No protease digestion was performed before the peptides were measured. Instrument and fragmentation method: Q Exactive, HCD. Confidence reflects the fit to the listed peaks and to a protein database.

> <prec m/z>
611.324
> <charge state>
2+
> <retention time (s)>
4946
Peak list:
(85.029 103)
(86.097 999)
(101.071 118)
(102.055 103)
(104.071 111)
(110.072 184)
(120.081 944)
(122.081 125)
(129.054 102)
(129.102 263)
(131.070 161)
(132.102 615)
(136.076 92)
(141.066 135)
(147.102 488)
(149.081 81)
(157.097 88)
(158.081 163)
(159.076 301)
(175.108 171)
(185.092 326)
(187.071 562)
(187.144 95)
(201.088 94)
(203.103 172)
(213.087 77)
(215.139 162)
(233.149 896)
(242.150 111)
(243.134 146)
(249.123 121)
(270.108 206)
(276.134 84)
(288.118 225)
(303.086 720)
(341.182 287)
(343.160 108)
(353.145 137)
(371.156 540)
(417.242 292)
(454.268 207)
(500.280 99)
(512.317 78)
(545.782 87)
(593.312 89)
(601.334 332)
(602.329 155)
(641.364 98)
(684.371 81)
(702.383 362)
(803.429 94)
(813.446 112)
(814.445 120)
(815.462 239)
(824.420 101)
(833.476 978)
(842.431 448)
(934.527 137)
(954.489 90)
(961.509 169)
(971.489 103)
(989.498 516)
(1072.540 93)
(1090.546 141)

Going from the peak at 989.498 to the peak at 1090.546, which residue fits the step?
The gap is 101.048, which matches threonine (T), residue mass 101.048.

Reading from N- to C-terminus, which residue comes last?
Leucine or isoleucine, i.e. L/I.

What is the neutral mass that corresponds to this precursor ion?
Mass (neutral) 1220.633 Da, computed as (m/z − 1.00728) × 2.

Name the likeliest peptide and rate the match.
GETTPDKLFTL
ID confidence: 99%

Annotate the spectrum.
imm. L/I = 86.10 | y7 = 833.48 | imm. F = 120.08 | y2 = 233.15 | y1 = 132.10 | b2 = 187.07 | b4-H2O = 371.16 | b9 = 989.50 | b8 = 842.43 | PDKLFT internal = 702.38 | PDKLF internal = 601.33 | PD-CO internal = 185.09 | a2 = 159.08 | y7 2+ = 417.24 | PDK internal = 341.18 | y7-H2O = 815.46 | b3 = 288.12 | PDKL internal = 454.27 | b3-H2O = 270.11 | TT internal = 203.10 | TT-CO internal = 175.11 | y2-H2O = 215.14 | b10 = 1090.55 | y8 = 934.53 | FT internal = 249.12 | b9-H2O = 971.49 | imm. E = 102.06 | b8-H2O = 824.42 | b10-H2O = 1072.54 | b10 2+ = 545.78 | PD internal = 213.09

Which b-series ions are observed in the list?
b2, b3, b8, b9 and b10.

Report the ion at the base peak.
m/z 86.097 is identified as imm. L/I, representing the immonium ion of leucine or isoleucine.

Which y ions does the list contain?
y1, y2, y7 and y8.